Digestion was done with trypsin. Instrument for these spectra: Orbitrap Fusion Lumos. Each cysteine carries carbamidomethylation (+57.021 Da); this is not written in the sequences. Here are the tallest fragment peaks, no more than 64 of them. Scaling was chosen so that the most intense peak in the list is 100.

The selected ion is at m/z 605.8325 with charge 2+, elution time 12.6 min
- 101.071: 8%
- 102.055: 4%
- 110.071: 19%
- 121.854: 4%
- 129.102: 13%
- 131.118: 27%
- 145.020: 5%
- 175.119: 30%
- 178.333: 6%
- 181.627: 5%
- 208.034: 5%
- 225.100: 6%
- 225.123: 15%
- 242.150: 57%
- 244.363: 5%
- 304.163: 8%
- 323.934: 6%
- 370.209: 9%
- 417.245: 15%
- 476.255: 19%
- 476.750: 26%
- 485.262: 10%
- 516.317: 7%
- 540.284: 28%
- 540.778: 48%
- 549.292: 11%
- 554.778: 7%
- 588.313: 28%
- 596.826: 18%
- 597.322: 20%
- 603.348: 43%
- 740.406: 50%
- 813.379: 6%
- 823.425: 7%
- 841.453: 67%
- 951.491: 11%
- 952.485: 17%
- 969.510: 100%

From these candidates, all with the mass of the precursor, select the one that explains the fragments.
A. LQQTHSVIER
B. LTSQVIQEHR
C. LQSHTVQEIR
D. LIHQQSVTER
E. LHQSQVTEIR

Candidate A: LQQTHSVIER. The counts of b and y ions that match are 12 for A, 2 for B, 6 for C, 3 for D and 3 for E.

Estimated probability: 0.99
Peaks accounted for:
101.071: immonium Q
102.055: immonium E
110.071: immonium H
175.119: y1
225.100: internal-HS
225.123: b2-NH3
242.150: b2
304.163: y2
370.209: b3
417.245: y3
476.255: y8-H2O++
476.750: y8-NH3++
485.262: y8++
516.317: y4
540.284: y9-H2O++
540.778: y9-NH3++
549.292: y9++
596.826: prec-H2O++
597.322: prec-NH3++
603.348: y5
740.406: y6
841.453: y7
951.491: y8-H2O
952.485: y8-NH3
969.510: y8